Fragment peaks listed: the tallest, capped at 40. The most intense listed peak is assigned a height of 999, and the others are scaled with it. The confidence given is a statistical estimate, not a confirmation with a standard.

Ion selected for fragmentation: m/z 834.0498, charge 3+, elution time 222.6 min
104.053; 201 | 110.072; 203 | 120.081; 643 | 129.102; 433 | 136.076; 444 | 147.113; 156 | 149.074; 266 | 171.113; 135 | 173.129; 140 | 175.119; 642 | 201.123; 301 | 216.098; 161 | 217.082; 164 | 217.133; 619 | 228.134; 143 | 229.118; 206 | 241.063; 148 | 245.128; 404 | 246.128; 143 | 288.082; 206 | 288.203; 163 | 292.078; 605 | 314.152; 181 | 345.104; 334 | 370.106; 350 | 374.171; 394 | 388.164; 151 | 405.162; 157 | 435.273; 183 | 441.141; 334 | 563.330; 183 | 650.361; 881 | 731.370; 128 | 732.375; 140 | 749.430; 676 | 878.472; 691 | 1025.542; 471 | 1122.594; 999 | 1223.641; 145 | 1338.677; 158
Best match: MC(+57.02)INSVGN(+0.98)GDIDTPFEVSQFLR
Reliability: 70%
Also possible: MC(+57.02)IN(+0.98)SVGNGDIDTPFEVSQFLR, 15%
Source protein: Translin-associated protein X (TSNAX, Q99598) | Organism: Homo sapiens | Observed mass: 2499.128 Da
Fragment matches (first sequence): imm(M) at 104.05 | imm(F) at 120.08 | y1 at 175.12 | DI-CO internal at 201.12 | SQ internal at 216.10 | DT internal at 217.08 | PF-CO internal at 217.13 | IN internal at 228.13 | DI internal at 229.12 | PF internal at 245.13 | N(+0.98)GD internal at 288.08 | y2 at 288.20 | b2 at 292.08 | GN(+0.98)GD internal at 345.10 | PFE internal at 374.17 | C(+57.02)IN internal at 388.16 | b3 at 405.16 | y3 at 435.27 | y4 at 563.33 | y5 at 650.36 | y6 at 749.43 | y7 at 878.47 | y8 at 1025.54 | y9 at 1122.59 | y10 at 1223.64 | y11 at 1338.68

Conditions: Source organism: Homo sapiens. Sample details: material: peripheral blood mononuclear cells; treatment: inflammatory stimulation; extract: cytoplasmic protein fraction; method: Q Exactive, shotgun LC-MS/MS. The enzyme used for digestion was trypsin. Method used for fragmentation: HCD.